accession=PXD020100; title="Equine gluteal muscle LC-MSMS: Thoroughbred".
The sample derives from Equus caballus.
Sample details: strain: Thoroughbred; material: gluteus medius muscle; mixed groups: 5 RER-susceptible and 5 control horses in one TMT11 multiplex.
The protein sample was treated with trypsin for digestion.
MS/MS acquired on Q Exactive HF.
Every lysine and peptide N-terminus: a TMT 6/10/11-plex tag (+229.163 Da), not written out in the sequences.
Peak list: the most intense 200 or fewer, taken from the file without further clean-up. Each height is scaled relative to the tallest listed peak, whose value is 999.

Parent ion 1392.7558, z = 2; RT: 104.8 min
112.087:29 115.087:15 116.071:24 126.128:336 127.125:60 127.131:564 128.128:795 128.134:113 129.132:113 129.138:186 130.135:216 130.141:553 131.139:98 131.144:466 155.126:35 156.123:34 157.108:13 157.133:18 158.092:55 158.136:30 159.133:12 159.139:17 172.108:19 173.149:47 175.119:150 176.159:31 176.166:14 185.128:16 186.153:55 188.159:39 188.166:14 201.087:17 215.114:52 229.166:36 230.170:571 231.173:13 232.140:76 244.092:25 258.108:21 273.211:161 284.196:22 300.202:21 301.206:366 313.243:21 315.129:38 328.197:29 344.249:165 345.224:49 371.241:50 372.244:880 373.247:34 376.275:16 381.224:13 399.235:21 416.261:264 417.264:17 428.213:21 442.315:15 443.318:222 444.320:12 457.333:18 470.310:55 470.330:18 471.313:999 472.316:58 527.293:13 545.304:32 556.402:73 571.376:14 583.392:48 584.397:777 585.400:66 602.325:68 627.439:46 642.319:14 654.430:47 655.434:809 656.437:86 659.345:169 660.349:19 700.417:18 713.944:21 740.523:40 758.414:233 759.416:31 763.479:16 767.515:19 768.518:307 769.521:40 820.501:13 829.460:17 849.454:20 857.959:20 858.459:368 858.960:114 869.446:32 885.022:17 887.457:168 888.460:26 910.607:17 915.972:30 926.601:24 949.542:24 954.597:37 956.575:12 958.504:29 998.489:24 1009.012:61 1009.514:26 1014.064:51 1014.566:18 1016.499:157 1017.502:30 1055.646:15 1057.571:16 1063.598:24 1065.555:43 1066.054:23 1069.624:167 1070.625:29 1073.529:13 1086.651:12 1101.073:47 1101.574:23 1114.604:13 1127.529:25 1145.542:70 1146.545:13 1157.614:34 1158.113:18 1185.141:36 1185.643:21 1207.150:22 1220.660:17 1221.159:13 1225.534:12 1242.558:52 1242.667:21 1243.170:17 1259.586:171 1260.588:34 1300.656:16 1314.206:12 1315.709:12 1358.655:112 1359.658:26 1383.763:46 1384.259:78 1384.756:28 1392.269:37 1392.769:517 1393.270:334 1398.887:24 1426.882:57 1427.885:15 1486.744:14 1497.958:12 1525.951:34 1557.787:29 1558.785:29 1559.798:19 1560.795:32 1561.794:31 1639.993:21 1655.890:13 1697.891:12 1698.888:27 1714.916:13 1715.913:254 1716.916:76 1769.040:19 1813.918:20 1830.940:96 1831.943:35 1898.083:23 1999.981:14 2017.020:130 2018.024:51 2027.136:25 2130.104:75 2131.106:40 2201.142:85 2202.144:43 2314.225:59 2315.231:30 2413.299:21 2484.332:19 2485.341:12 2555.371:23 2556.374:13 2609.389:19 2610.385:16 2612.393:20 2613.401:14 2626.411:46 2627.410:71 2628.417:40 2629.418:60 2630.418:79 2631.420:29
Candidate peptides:
  AAVLALWDKVNEEEVGGEALGR 99%
Elemental formula: C118[13C]8H204N30[15N]2O38 | Calculated mass: 2783.5223 Da | Mass error: -9.1 ppm | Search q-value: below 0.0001 | Residues the ladder does not order: none
Identified fragments:
immonium R-NH3	112.09
tag reporter	126.13
tag reporter	127.13
tag reporter	127.13
tag reporter	128.13
tag reporter	128.13
tag reporter	129.13
tag reporter	129.14
tag reporter	130.14
tag reporter	130.14
tag reporter	131.14
tag reporter	131.14
y1-H2O	157.11
internal LA-CO	157.13
y1-NH3	158.09
y1	175.12
internal LA	185.13
internal EA	201.09
y2-NH3	215.11
whole tag	230.17
whole tag 13C	231.17
y2	232.14
internal NE	244.09
internal GEA	258.11
a1	273.21
internal AVL	284.20
b1	301.21
internal GGEA	315.13
y3-NH3	328.20
a2	344.25
y3	345.22
b2	372.24
b2 13C	373.25
y4-NH3	399.24
y4	416.26
y4 13C	417.26
a3	443.32
a3 13C	444.32
internal KV	457.33
b3	471.31
b3 13C	472.32
y5-H2O	527.29
y5	545.30
a4	556.40
internal KVN	571.38
b4	584.40
b4 13C	585.40
y6	602.33
a5	627.44
y7-NH3	642.32
b5	655.43
b5 13C	656.44
y7	659.35
y7 13C	660.35
internal KVNE	700.42
a6	740.52
y8	758.41
y8 13C	759.42
b6	768.52
b6 13C	769.52
b11²⁺	820.50
y14-H2O²⁺	849.45
y14²⁺	858.46
y14²⁺ 13C	858.96
y9-H2O	869.45
b12²⁺	885.02
y9	887.46
y9 13C	888.46
y15²⁺	915.97
a7	926.60
b13²⁺	949.54
b7	954.60
y10-H2O	998.49
y16²⁺	1009.01
y16²⁺ 13C	1009.51
b14²⁺	1014.06
b14²⁺ 13C	1014.57
y10	1016.50
y10 13C	1017.50
b15²⁺	1063.60
y17²⁺	1065.56
y17²⁺ 13C	1066.05
b8	1069.62
b8 13C	1070.63
y18²⁺	1101.07
y18²⁺ 13C	1101.57
y11-H2O	1127.53
y11	1145.54
y11 13C	1146.55
y19²⁺	1157.61
y19²⁺ 13C	1158.11
b18²⁺	1185.14
b18²⁺ 13C	1185.64
y20²⁺	1207.15
b19²⁺	1220.66
b19²⁺ 13C	1221.16
y12-NH3	1242.56
y21²⁺	1242.67
y21²⁺ 13C	1243.17
y12	1259.59
y12 13C	1260.59
y13	1358.66
y13 13C	1359.66
precursor-H2O²⁺	1383.76
precursor-H2O²⁺ 13C	1384.26
precursor-H2O²⁺ 13C2	1384.76
precursor²⁺	1392.77
precursor²⁺ 13C	1393.27
a9	1398.89
b9	1426.88
b9 13C	1427.89
a10	1497.96
b10	1525.95
b11	1639.99
y14-H2O	1697.89
y14-NH3	1698.89
y14	1715.91
y14 13C	1716.92
b12	1769.04
y15-NH3	1813.92
y15	1830.94
y15 13C	1831.94
b13	1898.08
y16-NH3	1999.98
y16	2017.02
y16 13C	2018.02
b14	2027.14
y17	2130.10
y17 13C	2131.11
y18	2201.14
y18 13C	2202.14
y19	2314.23
y19 13C	2315.23
y20	2413.30
y21	2484.33
y21 13C	2485.34